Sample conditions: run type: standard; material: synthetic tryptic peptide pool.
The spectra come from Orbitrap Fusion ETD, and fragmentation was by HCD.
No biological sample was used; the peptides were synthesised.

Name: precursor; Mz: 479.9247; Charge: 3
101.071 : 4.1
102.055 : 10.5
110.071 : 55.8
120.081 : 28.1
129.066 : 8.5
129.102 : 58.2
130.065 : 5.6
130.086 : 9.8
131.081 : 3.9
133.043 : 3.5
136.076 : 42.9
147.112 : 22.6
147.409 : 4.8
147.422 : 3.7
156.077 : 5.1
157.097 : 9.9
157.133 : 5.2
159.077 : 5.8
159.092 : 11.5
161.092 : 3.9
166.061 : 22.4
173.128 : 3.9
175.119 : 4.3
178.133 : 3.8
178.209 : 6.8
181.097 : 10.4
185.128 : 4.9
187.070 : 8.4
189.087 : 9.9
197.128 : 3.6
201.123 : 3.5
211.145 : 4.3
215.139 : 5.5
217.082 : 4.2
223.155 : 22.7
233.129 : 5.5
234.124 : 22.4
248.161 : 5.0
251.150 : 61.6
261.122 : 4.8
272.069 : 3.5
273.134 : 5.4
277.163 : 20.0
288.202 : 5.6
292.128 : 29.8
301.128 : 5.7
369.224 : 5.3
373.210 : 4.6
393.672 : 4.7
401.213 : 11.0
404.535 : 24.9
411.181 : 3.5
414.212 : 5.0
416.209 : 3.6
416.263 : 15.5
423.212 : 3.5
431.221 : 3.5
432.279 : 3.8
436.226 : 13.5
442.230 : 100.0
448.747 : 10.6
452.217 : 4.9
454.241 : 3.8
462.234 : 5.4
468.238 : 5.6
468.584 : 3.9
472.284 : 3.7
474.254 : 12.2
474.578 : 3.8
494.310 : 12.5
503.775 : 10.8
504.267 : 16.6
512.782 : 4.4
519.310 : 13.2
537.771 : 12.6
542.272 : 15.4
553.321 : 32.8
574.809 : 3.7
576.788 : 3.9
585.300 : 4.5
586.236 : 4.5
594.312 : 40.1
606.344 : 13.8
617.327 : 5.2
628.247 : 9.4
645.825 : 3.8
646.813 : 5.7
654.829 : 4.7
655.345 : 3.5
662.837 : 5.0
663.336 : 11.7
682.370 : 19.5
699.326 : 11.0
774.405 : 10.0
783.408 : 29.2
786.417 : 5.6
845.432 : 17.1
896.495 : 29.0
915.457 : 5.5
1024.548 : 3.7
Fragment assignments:
- 101.07: imm(Q)
- 102.06: imm(E)
- 110.07: imm(H)
- 136.08: imm(Y)
- 223.16: a2
- 251.15: b2
- 277.16: y4^2+
- 288.20: y2
- 414.21: b3
- 416.26: y3
- 442.23: y10^3+
- 448.75: y7^2+
- 474.25: precursor-NH3^3+
- 503.78: y8-H2O^2+
- 504.27: y8-NH3^2+
- 512.78: y8^2+
- 542.27: b4
- 553.32: y4
- 585.30: y9-H2O^2+
- 594.31: y9^2+
- 655.35: b5
- 662.84: y10^2+
- 682.37: y5
- 783.41: y6
- 896.50: y7
- 1024.55: y8
Top hit: LHYQLTEHQRI
Assignment confidence: almost certain, 99%
Chemical formula: C64H100N20O18 | Calculated monoisotopic mass: 1436.7524 Da | Matched intensity: 48% | Order not fixed by the main ion series: R10-I11